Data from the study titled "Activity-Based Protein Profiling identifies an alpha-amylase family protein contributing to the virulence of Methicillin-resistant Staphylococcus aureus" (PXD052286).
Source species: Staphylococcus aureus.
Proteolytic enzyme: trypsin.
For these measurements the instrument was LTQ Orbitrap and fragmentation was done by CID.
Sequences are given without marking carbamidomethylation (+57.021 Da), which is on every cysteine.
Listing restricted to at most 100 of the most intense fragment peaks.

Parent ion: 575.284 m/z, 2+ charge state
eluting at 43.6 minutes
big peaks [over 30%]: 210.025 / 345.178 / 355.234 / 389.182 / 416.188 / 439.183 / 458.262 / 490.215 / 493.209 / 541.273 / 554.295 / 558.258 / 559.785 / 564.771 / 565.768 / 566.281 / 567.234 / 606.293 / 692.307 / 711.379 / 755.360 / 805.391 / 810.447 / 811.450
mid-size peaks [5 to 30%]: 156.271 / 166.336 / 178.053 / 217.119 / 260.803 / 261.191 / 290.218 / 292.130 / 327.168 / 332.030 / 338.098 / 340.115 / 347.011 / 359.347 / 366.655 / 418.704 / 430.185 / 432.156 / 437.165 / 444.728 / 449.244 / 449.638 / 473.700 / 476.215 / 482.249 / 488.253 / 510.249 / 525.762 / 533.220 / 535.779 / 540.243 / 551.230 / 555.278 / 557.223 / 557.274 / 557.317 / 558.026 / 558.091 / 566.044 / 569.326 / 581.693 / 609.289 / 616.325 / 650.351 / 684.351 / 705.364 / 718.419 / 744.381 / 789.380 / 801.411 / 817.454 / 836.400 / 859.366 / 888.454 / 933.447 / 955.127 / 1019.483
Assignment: GCDVFIIQPT (0.50)
Precursor neutral mass: 1148.553 Da
Explained peaks:
b7: 805.391
b6: 692.307
prec-18(2+): 566.281
internal IIQ: 355.234
y4: 458.262
y3: 345.178
b8: 933.447
y6: 718.419
b4: 432.156
y2: 217.119
y3-18: 327.168